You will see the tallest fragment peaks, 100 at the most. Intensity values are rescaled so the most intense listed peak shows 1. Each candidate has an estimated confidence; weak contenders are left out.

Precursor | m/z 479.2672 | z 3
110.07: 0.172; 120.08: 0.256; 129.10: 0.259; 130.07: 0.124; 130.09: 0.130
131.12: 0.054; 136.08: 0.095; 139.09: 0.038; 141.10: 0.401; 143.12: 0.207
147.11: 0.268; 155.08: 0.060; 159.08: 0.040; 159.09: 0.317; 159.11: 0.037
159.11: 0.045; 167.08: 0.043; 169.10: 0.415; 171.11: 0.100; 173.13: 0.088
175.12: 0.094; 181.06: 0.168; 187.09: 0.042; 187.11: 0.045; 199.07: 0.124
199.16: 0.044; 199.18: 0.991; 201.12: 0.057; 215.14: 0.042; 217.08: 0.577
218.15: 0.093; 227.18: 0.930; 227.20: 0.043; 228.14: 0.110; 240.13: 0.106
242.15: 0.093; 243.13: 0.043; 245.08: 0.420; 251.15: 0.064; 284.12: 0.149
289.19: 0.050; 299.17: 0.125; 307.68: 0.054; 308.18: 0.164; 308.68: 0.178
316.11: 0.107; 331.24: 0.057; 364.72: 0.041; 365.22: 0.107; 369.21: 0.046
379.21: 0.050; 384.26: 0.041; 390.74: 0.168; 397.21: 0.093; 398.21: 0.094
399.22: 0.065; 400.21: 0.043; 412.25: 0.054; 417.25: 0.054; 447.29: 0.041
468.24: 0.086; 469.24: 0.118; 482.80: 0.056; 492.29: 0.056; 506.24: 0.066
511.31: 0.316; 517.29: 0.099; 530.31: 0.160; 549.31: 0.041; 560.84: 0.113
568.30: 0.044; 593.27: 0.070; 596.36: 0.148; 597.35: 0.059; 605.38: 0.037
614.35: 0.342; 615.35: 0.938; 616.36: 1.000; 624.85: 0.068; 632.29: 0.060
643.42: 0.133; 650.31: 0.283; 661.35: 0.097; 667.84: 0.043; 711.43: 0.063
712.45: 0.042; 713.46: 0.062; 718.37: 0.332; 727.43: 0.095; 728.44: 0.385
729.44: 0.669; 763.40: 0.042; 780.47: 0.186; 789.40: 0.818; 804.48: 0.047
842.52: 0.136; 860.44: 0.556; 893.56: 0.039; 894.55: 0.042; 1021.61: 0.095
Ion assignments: 147.11 y1, 218.15 y2, 289.19 y3, 417.25 y4, 643.42 y6, 780.47 y7, 390.74 y7²⁺, 893.56 y8, 447.29 y8²⁺, 482.80 y9²⁺, 1021.61 y10, 511.31 y10²⁺, 560.84 y11²⁺, 596.36 y12²⁺, 245.08 b2, 316.11 b3, 129.10 y1-H2O, 130.09 y1-NH3, 201.12 y2-NH3, 400.21 y4-NH3, 217.08 a2, 110.07 imm H, 894.55 y8 M+1
Hits:
1. DEAVGALHLIQAAK, very strong
Modifications: none; Elemental formula: C63H106N18O20; Calculated mass: 1434.7831 Da; Share of listed intensity explained: 21%; Bond coverage: 11 of 13; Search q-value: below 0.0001; Neutral mass: 1434.780 Da

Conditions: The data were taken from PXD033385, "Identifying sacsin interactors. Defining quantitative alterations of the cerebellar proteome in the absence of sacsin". Species listed for the study: Homo sapiens and Mus musculus. Recorded for this sample: strain: C57BL/6; material: cerebellum; genotype: Sacs knockout; extract: whole tissue lysate (8 M urea); method: Orbitrap Exploris 480. The protease here was trypsin. Ion dissociation was performed by HCD.